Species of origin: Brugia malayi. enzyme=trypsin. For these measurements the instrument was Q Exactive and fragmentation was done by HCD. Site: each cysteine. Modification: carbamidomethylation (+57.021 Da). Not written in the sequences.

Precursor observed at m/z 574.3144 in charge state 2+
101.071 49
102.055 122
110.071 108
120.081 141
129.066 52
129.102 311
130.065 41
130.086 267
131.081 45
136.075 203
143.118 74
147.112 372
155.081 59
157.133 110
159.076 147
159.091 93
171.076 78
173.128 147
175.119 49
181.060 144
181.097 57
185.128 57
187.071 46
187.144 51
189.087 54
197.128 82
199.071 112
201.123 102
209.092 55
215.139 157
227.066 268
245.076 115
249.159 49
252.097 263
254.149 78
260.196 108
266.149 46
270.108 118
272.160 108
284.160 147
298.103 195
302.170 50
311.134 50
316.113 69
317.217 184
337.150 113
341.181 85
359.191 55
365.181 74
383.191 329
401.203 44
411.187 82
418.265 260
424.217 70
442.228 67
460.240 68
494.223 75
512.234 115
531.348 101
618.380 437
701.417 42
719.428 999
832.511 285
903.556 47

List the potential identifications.
- EN[Deamidated]AITSITGIK 0.98

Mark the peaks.
y1	147.112
y2	260.196
y3	317.217
y4	418.265
y5	531.348
y6	618.380
y7	719.428
y8	832.511
y9	903.556
b2	245.076
b3	316.113
y1-H2O	129.102
y1-NH3	130.086
y7-H2O	701.417
b2-H2O	227.066
b3-H2O	298.103
b4-H2O	411.187
b5-H2O	512.234
a1	102.055
internal TG-CO	131.081
internal AI-CO	157.133
internal TG	159.076
internal TS-H2O	171.076
internal SI-CO	173.128
internal AI	185.128
internal N[Deamidated]A	187.071
internal IT-CO	187.144
internal TS	189.087
internal IT-H2O	197.128
internal SI	201.123
internal IT	215.139
internal ITG-H2O	254.149
internal ITG	272.160
internal ITS-H2O	284.160
internal ITS	302.170
internal SITG	359.191
internal N[Deamidated]AIT	401.203

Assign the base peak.
m/z 719.428 is identified as y7, representing the last 7 residues (TSITGIK), charge 1+.